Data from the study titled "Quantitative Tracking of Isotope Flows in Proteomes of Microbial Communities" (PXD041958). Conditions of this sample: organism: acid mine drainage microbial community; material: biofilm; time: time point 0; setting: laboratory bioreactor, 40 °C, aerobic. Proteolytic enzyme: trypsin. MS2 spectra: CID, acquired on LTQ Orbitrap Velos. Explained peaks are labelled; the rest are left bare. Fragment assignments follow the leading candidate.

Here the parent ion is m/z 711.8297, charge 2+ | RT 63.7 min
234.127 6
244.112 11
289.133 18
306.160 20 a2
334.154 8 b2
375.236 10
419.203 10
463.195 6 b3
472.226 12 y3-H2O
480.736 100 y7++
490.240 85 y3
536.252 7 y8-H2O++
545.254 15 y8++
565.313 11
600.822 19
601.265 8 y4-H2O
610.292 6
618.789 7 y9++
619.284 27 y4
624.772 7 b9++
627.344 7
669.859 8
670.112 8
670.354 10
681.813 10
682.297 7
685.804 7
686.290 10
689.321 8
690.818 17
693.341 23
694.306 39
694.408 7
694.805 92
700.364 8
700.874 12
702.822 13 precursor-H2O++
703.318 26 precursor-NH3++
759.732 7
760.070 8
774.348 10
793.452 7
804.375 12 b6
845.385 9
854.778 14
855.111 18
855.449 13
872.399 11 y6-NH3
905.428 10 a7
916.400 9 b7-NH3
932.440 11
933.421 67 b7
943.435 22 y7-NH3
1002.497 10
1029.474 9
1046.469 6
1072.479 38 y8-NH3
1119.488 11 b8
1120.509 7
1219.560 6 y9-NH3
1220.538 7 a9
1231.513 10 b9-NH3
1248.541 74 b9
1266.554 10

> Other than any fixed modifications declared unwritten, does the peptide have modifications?
None to report.

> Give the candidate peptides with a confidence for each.
WFEANREWER, 0.99

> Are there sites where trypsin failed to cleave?
1, namely after R6.

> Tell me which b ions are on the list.
b2, b3, b6, b7, b8 and b9.

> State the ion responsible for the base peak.
The ion observed at m/z 480.736 is y7++. It represents the last 7 residues (ANREWER), charge 2+.